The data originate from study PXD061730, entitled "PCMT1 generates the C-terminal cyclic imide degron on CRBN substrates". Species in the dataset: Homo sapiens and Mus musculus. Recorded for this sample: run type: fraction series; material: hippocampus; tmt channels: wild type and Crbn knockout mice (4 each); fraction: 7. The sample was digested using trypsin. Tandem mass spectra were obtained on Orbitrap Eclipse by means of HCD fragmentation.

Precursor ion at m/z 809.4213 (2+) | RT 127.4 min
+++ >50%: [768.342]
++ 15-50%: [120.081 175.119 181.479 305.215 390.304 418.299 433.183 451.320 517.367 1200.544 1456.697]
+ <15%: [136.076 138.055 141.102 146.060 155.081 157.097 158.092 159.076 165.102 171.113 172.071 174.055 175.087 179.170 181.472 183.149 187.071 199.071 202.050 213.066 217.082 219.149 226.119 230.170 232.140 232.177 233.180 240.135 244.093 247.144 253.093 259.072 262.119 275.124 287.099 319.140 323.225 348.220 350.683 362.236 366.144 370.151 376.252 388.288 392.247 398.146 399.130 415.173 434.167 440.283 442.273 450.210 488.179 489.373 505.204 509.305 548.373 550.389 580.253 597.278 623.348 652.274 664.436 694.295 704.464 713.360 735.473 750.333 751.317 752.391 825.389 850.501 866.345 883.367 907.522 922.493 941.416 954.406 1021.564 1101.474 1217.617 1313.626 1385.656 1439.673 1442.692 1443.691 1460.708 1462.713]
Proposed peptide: (+304.21)-IVFADGNFW(+31.99)GR (high, 90%)
Modifications: a TMTpro tag on the N-terminus and dioxidation on W9; Chemical formula: C69[13C]7H109N17[15N]2O20; Calculated mass: 1616.8272 Da; Precursor error: +0.5 ppm; Cleavages seen: 10 of 10; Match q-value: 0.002; Species: Mus musculus; Precursor neutral mass: 1616.828 Da; Order taken from the database: none
Ions assigned: 175.119 y1, 232.140 y2, 450.210 y3, 597.278 y4, 768.342 y6, 883.367 y7, 954.406 y8, 1101.474 y9, 1200.544 y10, 418.299 b1, 517.367 b2, 664.436 b3, 735.473 b4, 850.501 b5, 907.522 b6, 1021.564 b7, 158.092 y1-NH3, 433.183 y3-NH3, 580.253 y4-NH3, 694.295 y5-NH3, 751.317 y6-NH3, 866.345 y7-NH3, 390.304 a1, 489.373 a2, 159.076 internal AD-CO, 172.071 internal GN, 187.071 internal AD, 219.149 internal VF-CO, 244.093 internal ADG, 247.144 internal VF, 262.119 internal NF, 287.099 internal DGN, 319.140 internal GNF, 366.144 internal FW(+31.99), 434.167 internal DGNF, 120.081 immonium F, 305.215 tag ion